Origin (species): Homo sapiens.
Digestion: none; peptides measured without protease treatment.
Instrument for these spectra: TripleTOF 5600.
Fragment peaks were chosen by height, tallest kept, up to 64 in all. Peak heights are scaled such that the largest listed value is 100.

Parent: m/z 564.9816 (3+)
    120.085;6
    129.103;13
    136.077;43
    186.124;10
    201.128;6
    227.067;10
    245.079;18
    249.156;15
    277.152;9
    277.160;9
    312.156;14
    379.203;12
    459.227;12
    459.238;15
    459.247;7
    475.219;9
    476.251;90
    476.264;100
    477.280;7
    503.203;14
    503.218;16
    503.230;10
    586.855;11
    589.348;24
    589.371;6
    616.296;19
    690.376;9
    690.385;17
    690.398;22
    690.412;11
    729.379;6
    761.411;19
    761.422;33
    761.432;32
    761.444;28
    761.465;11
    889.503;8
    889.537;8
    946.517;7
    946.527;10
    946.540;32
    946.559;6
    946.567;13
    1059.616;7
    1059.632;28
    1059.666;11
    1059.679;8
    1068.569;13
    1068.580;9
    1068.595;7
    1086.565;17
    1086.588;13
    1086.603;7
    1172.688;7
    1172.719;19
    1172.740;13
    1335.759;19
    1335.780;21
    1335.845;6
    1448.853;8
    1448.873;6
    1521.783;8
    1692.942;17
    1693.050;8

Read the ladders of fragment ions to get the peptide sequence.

The precursor appears at m/z 564.9816 with charge 3+; its neutral mass is 1691.923 Da.

y series, reading in from the C-terminus, initial value water plus a proton (19.018):
y(n) 379.203: +360.185 = a stretch of undetermined residues
y(n) 476.264: +97.061 = P
y(n) 589.348: +113.084 = L/I
y(n) 690.398: +101.050 = T
y(n) 761.432: +71.034 = A
y(n) 889.537: +128.105 = K
y(n) 946.540: +57.003 = G
y(n) 1059.632: +113.092 = L/I
y(n) 1172.719: +113.087 = L/I
y(n) 1335.780: +163.061 = Y
y(n) 1448.853: +113.073 = L/I
Difference between MH+ and the last y ion: 244.08 = a gap consistent with D + E, or M(+15.99) + P

Combined: [244.08]LYLLGKATLP[360.185]. These steps give only the mass of each gap. Mass does not tell L from I, so L stands for either.

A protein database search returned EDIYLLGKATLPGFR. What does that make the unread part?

244.08 Da is ED, whose residues add up to 244.070.
360.185 Da is GFR, whose residues add up to 360.191.
Peptide mass: 1691.925 Da (calculated).

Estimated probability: 99%
Fragment assignments:
- 476.264: y(4)
- 136.077: Imm-Y
- 946.540: y(9)
- 761.432: y(7)
- 1059.632: y(10)
- 589.348: y(5)
- 690.398: y(6)
- 1335.780: y(12)
- 616.296: b(5)-18
- 1172.719: y(11)
- 245.079: b(2)
- 1692.942: precursor
- 503.218: b(4)-18
- 459.238: y(4)-17
- 249.156: internal IY-28
- 1086.588: b(10)-18
- 379.203: y(3)
- 586.855: y(11)^2+
- 186.124: internal GK
- 227.067: b(2)-18
- 277.152: internal IY
- 1448.853: y(13)
- 889.537: y(8)
- 729.379: b(6)-18